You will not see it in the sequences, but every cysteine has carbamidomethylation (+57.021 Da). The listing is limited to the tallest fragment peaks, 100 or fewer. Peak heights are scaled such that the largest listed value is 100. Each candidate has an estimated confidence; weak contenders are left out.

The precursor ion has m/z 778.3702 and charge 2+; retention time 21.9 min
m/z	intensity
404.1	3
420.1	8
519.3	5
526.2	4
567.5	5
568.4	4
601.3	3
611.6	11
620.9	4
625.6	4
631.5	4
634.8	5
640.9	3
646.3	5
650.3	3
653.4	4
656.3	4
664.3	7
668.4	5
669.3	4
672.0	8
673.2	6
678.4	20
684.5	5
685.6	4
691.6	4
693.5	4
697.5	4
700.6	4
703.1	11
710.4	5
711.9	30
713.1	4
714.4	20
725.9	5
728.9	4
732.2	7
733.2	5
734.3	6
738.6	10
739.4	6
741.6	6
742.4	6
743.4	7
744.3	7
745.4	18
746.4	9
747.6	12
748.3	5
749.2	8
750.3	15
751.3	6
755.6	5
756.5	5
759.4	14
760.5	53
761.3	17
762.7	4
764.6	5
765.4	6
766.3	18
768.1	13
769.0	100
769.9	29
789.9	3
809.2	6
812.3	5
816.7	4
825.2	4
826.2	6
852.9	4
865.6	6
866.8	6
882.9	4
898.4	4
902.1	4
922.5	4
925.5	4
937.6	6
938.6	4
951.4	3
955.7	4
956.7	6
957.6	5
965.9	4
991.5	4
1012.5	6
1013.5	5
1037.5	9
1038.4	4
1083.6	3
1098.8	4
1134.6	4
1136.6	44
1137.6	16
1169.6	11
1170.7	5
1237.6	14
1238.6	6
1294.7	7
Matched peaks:
420.1 → y4
519.3 → y5 +V
744.3 → y7 +PQ
1169.6 → y12
678.4 → y14^2 +SV
668.4 → b7
812.3 → b9 +SG
1037.5 → b11 +PQ
1136.6 → b12 +V
1237.6 → b13 +T
1294.7 → b14 +G
711.9 → b15^2 +Q
650.3 → b7-H2O
769.0 → prec-H2O^2
1038.4 → b11+i
1137.6 → b12+i
1170.7 → y12+i
1238.6 → b13+i
Possible sequences: {"TVSVGSHSGPQVTGQD": 0.99}
Modifications: none
Chemical formula: C63H102N20O26
Explained intensity: 34%
Bonds covered: 9 of 15
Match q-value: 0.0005
From protein: Diacylglycerol kinase (CHLRE_07g325550v5, A0A2K3DJB5)
Protein positions: 788-803
Species: Chlamydomonas reinhardtii
Neutral mass: 1554.726 Da

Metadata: Origin (species): Chlamydomonas reinhardtii. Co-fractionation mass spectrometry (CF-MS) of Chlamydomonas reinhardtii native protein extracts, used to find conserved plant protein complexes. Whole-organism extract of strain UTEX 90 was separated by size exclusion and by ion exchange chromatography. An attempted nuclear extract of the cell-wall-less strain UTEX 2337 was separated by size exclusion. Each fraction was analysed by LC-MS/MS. The sample: run type: fraction series; material: whole cells; fraction: 50. Cleavage enzyme: trypsin. Fragmentation technique: CID. Low-resolution MS/MS; allow 0.5 m/z on fragment masses.